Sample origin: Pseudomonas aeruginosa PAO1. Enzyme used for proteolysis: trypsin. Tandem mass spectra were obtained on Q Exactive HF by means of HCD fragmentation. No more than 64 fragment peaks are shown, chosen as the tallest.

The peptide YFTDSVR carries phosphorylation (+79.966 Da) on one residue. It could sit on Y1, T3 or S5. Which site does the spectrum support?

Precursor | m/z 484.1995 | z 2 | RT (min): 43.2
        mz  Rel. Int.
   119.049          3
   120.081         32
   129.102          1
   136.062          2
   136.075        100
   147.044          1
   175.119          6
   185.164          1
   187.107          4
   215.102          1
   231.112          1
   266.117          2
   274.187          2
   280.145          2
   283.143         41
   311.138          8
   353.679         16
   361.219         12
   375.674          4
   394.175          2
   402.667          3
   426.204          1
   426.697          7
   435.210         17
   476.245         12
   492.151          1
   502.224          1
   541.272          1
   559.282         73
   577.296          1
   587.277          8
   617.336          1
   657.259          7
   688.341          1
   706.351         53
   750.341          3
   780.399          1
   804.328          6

With the modification on T3 there is a fit to b2 at 311.138, y5 at 657.259 and y6 at 804.328; with it on Y1 there is not. Evidence: y3 at 361.219, y4 at 476.245 and b3 at 492.151. Fits T3. Does not fit S5. The answer is T3, corresponding to YFT[Phospho]DSVR.

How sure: near certain
Annotated peaks: 175.119 [y1], 274.187 [y2], 361.219 [y3], 476.245 [y4], 657.259 [y5], 804.328 [y6], 402.667 [y6²⁺], 311.138 [b2], 492.151 [b3], 559.282 [y5-H3PO4], 280.145 [y5-H3PO4²⁺], 706.351 [y6-H3PO4], 353.679 [y6-H3PO4²⁺], 394.175 [b3-H3PO4], 283.143 [a2], 435.210 [p-H3PO4²⁺], 187.107 [internal-SV], 120.081 [imm. F], 136.075 [imm. Y]